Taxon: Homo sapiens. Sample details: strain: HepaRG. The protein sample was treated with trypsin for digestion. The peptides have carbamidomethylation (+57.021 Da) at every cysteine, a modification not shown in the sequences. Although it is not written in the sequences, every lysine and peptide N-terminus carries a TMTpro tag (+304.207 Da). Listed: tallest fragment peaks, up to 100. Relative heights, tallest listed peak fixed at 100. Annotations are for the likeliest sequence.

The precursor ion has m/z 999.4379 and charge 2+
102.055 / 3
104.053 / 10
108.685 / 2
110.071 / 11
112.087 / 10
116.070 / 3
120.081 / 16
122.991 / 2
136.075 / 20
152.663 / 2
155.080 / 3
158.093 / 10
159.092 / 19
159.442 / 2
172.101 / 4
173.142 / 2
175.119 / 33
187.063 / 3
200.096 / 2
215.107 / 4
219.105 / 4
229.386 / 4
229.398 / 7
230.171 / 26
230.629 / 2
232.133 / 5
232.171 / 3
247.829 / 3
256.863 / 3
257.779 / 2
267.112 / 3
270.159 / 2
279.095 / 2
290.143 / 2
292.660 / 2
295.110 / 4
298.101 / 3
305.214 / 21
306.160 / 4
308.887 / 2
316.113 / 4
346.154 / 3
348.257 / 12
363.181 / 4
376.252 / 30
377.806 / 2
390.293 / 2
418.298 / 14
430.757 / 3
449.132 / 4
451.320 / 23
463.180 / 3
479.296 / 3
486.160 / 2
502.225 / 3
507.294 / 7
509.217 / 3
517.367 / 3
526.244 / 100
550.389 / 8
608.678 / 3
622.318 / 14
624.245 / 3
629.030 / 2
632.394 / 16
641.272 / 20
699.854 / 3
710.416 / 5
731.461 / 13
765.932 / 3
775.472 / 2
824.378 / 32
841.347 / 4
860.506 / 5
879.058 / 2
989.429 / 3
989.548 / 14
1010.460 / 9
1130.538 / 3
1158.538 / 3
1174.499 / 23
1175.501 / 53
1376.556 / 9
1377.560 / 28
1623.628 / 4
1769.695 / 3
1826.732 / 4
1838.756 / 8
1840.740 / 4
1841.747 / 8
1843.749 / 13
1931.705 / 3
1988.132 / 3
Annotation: 526.244 (y4) | 175.119 (y1) | 824.378 (b5) | 376.252 (b1) | 1174.499 (y9) | 305.214 (whole tag) | 641.272 (y5) | 136.075 (Y immonium) | 159.092 (W immonium) | 120.081 (F immonium) | 622.318 (b3) | 348.257 (a1) | 104.053 (M immonium) | 112.087 (R-NH3 immonium) | 158.093 (y1-NH3) | 1010.460 (b6) | 1376.556 (y11) | 507.294 (b2) | 363.181 (y3) | 295.110 (int YM) | 316.113 (int AEN[Deamidated]) | 841.347 (y7) | 449.132 (int MDSD) | 346.154 (y3-NH3) | 624.245 (y5-NH3) | 463.180 (int FAEN[Deamidated]) | 479.296 (a2) | 509.217 (y4-NH3) | 102.055 (E immonium) | 298.101 (int AEN[Deamidated]-H2O)
Potential peptides:
1) AMDSDWFAEN[Deamidated]YMGR (prob. 98%)
Monoisotopic mass: 1996.8620 Da; Cleavages seen: 10 of 13; Protein match: Trifunctional enzyme subunit beta, mitochondrial (HADHB, P55084); Species: Homo sapiens; Residues whose order the peaks leave open: S4-D5, A8-E9, M12-G13